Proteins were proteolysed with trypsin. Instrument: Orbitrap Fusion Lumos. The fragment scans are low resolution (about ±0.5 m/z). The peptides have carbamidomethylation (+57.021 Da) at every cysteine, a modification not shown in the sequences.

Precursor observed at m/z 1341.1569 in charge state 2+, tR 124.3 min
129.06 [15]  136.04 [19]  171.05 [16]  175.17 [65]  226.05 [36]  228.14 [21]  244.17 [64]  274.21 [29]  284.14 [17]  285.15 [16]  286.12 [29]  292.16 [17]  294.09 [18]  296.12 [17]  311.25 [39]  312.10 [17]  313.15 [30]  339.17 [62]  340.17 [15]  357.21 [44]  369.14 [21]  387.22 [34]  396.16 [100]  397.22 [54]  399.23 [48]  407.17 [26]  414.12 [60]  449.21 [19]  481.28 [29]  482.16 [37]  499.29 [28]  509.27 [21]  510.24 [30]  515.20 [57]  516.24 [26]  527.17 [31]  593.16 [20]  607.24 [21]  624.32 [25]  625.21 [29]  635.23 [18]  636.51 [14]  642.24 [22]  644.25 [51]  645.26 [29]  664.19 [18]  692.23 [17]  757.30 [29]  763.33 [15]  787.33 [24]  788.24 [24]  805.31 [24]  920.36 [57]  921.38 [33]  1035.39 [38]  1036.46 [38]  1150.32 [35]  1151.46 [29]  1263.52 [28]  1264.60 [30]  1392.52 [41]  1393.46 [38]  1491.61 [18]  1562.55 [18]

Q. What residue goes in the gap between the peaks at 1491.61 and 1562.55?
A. Spacing 70.94 -> alanine (A), residue mass 71.04.

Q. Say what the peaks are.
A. b4-H2O 396.16; y1 175.17; b2 244.17; b3-H2O 339.17; b4 414.12; y7 920.36; y4 515.20; y5 644.25; b3 357.21; y11 1392.52; y11 iso1 1393.46; y8 1035.39; b2-H2O 226.05; y9 1150.32; y3 387.22; y7 iso1 921.38; b5 527.17; b5-NH3 510.24; y2 274.21; y6 757.30; b6-NH3 625.21; y9 iso1 1151.46; y10 1263.52; a5 499.29; y4 iso1 516.24; b6-H2O 624.32; b7-H2O 787.33; b7 805.31; b6 642.24; y3-H2O 369.14; b5-H2O 509.27; immonium Y 136.04; y13 1562.55; y12 1491.61

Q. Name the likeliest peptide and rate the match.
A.
  ENLGIDYQDAAVELDDYIEQIVR (prob. 99%)

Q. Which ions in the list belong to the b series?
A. b2, b3, b4, b5, b6 and b7.

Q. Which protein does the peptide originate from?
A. Uncharacterized protein (SPN3US_0012, G5DEA5), residues 20 to 42.